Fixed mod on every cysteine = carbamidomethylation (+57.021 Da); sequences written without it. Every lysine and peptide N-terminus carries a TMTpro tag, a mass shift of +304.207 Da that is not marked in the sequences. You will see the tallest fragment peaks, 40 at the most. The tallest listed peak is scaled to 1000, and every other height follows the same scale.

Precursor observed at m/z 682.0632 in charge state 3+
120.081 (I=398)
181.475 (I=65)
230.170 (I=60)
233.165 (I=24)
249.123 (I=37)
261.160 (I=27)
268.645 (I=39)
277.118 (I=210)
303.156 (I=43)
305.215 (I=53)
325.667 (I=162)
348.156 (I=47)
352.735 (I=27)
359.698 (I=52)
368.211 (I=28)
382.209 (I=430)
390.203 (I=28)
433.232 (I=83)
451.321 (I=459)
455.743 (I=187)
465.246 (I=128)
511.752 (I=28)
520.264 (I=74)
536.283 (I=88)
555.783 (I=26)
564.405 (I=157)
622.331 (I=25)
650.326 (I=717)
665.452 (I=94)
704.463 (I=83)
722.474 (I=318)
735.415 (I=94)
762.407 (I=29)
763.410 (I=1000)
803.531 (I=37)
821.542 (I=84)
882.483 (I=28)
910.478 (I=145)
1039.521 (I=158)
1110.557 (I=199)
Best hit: CANLFEALVGTLK
Assignment confidence: 99%
Mods: only the fixed ones
Theoretical neutral mass: 2043.1684 Da
Error: -0.3 ppm
Intensity explained: 78%
Bonds covered: 12 of 12
Measured neutral mass: 2043.168 Da
Residues the ladder does not order: none
Annotation: imm(F) = 120.08, internal-LF-CO = 233.17, internal-FE-CO = 249.12, internal-LF = 261.16, internal-FE = 277.12, tag ion = 305.22, internal-FEA = 348.16, y4-H2O^2+ = 352.74, internal-LFE = 390.20, y1 = 451.32, b1 = 465.25, b2 = 536.28, y2 = 564.41, a3 = 622.33, b3 = 650.33, y3 = 665.45, y4-H2O = 704.46, y4 = 722.47, a4 = 735.42, b4 = 763.41, y5-H2O = 803.53, y5 = 821.54, a5 = 882.48, b5 = 910.48, b6 = 1039.52, b7 = 1110.56

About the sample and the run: The study covers Homo sapiens and Mus musculus. Experimental condition: run type: fraction series; material: hippocampus; tmt channels: wild type and Crbn knockout mice (4 each); fraction: 14. Digestion of the proteins employed trypsin. Peptides were fragmented with HCD and the spectra were recorded on Orbitrap Eclipse.